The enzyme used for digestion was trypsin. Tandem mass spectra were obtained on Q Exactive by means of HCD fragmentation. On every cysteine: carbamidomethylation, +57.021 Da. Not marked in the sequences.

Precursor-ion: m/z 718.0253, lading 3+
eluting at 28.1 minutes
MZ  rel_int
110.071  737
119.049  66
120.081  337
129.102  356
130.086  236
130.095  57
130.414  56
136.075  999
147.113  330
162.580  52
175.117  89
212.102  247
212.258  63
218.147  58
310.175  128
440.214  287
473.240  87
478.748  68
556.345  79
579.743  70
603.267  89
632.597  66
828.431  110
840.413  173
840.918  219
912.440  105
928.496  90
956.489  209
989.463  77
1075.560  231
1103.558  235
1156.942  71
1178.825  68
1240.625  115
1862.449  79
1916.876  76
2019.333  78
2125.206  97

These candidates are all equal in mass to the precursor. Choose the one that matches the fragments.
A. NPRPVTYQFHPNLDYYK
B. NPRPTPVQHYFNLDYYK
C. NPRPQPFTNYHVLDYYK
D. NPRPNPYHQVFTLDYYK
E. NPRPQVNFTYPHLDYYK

NPRPVTYQFHPNLDYYK, listed as A. Matches among the b and y ions: 11 for A, 5 for B, 5 for C, 5 for D and 5 for E.

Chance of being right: 0.99
Interpreted peaks: imm. H (110.071); imm. F (120.081); y1-18 (129.102); y1-17 (130.086); imm. Y (136.075); y1 (147.113); b2 (212.102); y2 (310.175); PNLD internal (440.214); y3 (473.240); b8^2 (478.748); b7 (828.431); b14^2 (840.413); b14^2 isotope (840.918); y7 (912.440); a8 (928.496); b8 (956.489); a9 (1075.560); b9 (1103.558); b10 (1240.625)